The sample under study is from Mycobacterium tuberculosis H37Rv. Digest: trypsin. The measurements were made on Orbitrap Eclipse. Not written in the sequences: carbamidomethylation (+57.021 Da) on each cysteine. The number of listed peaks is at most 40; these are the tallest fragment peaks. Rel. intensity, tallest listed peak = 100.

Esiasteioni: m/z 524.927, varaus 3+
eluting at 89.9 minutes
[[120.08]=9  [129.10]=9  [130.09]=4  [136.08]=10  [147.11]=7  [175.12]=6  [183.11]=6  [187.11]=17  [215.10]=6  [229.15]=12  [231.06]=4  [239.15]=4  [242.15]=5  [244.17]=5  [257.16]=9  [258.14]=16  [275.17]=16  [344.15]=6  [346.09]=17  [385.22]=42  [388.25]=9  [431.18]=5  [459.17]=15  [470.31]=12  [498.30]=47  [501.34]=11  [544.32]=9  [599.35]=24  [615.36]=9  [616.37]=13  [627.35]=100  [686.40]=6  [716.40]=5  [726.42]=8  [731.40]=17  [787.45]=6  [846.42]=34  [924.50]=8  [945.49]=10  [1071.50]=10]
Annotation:
  147.11 y1 +K
  924.50 y8
  215.10 b2 +DV
  129.10 y1-H2O
  130.09 y1-NH3
  187.11 a2
  136.08 immonium Y
Candidate sequences:
1) DVGDYVAEQLAQHK (40%)
2) DVGDYVAEQLAHQK (15%)
Observed mass: 1571.759 Da
Apparently also in the isolation window: RVEIEVDDDLIQK/3 at m/z 524.61, with y2 275.17, b3 385.22, y3 388.25, b4 498.30, y4 501.34, y5 616.37, b5 627.35, b6 726.42, y6 731.40, y7 846.42, y8 945.49, b9 1071.50